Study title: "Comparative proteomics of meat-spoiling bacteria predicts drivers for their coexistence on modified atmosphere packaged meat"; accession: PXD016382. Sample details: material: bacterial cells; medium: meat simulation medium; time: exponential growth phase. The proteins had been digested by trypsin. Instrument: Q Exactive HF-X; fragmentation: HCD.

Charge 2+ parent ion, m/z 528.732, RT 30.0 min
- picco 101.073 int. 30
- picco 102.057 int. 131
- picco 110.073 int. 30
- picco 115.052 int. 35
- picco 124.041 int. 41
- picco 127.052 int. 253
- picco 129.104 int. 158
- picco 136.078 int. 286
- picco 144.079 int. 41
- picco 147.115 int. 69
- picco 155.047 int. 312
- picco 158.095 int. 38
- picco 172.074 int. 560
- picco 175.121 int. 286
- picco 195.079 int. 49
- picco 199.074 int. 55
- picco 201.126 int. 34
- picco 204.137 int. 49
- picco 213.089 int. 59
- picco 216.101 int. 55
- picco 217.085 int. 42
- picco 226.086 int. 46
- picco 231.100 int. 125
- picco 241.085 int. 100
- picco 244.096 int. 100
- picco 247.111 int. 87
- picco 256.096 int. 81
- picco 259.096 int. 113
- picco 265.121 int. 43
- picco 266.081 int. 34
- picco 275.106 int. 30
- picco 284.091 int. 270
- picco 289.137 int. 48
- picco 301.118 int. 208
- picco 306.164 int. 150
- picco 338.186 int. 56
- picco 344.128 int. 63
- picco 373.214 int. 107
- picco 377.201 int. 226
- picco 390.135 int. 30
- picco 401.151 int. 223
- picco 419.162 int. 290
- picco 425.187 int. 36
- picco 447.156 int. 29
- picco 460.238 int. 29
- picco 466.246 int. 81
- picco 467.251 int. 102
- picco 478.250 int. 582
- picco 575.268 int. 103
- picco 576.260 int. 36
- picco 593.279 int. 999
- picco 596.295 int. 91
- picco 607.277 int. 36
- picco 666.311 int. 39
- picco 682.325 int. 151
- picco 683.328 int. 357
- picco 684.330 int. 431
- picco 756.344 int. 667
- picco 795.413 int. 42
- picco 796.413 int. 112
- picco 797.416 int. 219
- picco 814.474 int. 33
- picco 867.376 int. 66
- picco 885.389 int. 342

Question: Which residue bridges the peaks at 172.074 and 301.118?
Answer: The distance between the peaks is 129.044, which fits the residue mass of glutamate (E), 129.043.

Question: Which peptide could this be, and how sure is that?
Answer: GNEYDTAMR (very high, 99%)

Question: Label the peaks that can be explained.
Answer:
y5	593.279
y6	756.344
y4	478.250
b2	172.074
y7	885.389
b2-NH3	155.047
internal DTAM	419.162
imm(Y)	136.078
y1	175.121
b3-NH3	284.091
y3	377.201
b3	301.118
y2	306.164
imm(E)	102.057
y5-H2O	575.268
internal NE	244.096
y7-H2O	867.376
internal DT-H2O	199.074
internal NE-CO	216.101
y2-NH3	289.137
internal NE-H2O	226.086
internal DT	217.085
a2	144.079
y1-NH3	158.095
b4-NH3	447.156
y4-H2O	460.238

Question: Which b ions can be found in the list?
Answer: b2 and b3.

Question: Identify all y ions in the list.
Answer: y1, y2, y3, y4, y5, y6 and y7.

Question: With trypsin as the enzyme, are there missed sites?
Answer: Missed cleavages: none.